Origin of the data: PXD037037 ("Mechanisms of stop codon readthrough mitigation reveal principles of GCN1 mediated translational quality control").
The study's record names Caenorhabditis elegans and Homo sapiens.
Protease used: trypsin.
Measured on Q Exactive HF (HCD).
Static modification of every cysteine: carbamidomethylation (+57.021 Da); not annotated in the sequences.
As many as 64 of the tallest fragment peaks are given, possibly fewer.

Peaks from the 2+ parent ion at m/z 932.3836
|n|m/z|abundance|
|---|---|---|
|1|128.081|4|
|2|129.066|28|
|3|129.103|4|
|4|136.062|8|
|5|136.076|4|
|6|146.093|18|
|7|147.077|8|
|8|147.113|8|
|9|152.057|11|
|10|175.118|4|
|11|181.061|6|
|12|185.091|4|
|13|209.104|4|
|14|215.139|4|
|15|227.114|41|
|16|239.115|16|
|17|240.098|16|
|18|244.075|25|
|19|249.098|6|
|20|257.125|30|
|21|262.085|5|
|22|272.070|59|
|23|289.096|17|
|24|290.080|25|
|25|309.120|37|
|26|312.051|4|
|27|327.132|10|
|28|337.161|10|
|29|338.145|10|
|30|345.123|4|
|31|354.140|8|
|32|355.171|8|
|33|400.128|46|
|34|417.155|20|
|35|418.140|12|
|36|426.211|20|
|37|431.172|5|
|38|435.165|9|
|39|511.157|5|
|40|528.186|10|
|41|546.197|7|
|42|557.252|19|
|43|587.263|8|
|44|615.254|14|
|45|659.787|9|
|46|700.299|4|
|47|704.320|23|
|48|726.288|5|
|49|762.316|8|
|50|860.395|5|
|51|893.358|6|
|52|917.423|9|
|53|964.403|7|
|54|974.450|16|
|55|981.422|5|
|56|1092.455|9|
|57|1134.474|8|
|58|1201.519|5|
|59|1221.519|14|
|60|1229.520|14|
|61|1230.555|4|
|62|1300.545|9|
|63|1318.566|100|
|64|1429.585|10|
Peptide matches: {"ECQQPSCGGGVFMAQHA": "99%"}
Mods: only the fixed ones | Molecular formula: C75H114N24O26S3 | Calculated monoisotopic mass: 1862.7498 Da | Mass error: +1.5 ppm | Intensity explained: 62% | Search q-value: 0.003 | Protein's organism: Caenorhabditis elegans | Precursor neutral mass: 1862.753 Da | Residues whose order the peaks leave open: E1-C2, G10-V11, H16-A17
Fragment annotation: 185.091 int PS, 209.104 y2-H2O, 227.114 y2, 257.125 int QQ, 262.085 a2, 272.070 b2-H2O, 289.096 int CQ, 290.080 b2, 337.161 y3-H2O, 338.145 y3-NH3, 345.123 int PSC, 355.171 y3, 400.128 b3-H2O, 417.155 int CQQ, 418.140 b3, 426.211 y4, 528.186 b4-H2O, 546.197 b4, 557.252 y5, 659.787 y13++, 704.320 y6, 860.395 y8, 917.423 y9, 974.450 y10, 1134.474 y11, 1221.519 y12, 1300.545 y13-H2O, 1318.566 y13, 1429.585 y14-NH3